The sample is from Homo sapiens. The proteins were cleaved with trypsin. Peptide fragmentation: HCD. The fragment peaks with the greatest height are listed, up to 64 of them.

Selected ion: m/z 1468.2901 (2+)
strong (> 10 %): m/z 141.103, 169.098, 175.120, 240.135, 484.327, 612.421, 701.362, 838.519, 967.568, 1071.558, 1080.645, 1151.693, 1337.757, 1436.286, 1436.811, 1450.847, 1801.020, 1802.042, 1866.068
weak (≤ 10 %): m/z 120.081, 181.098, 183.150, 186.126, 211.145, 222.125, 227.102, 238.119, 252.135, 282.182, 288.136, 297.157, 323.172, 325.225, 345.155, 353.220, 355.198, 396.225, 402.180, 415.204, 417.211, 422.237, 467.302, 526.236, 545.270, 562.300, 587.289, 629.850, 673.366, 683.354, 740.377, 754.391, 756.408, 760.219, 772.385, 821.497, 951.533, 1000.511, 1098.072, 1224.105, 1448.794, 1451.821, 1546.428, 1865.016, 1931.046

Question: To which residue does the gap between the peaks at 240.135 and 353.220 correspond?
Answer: A residue mass of 113.084, that of leucine or isoleucine (L/I), matches the observed gap of 113.085.

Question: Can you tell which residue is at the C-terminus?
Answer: R = arginine.

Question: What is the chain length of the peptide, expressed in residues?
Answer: Peptide length = 28 residues.

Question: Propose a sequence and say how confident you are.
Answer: APALGGSFAGLEPM[Oxidation]GLLWALEPEKPLVR
Probability correct: 0.99

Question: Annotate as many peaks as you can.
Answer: 838.519 (y7) | 612.421 (y5) | 484.327 (y4) | 967.568 (y8) | 169.098 (b2) | 1151.693 (y10) | 1337.757 (y11) | 175.120 (y1) | 1071.558 (b12) | 141.103 (a2) | 240.135 (b3) | 1450.847 (y12) | 701.362 (b8) | 1080.645 (y9) | 120.081 (immonium F) | 1865.016 (y16) | 353.220 (b4) | 183.150 (internal PL-CO) | 282.182 (internal PAL) | 211.145 (internal PL) | 683.354 (b8-H2O) | 355.198 (internal PEK) | 227.102 (internal EP) | 325.225 (a4) | 754.391 (b9-H2O) | 821.497 (y7-NH3) | 396.225 (internal PALGG) | 673.366 (a8) | 415.204 (internal PM[Oxidation]GL) | 467.302 (y4-NH3) | 222.125 (b3-H2O)

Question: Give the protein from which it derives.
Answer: Acyl-coenzyme A thioesterase 1 (ACOT1, Q86TX2), residues 65 to 92; the same sequence is also encoded elsewhere (other genes: 1).

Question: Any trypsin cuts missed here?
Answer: There are none.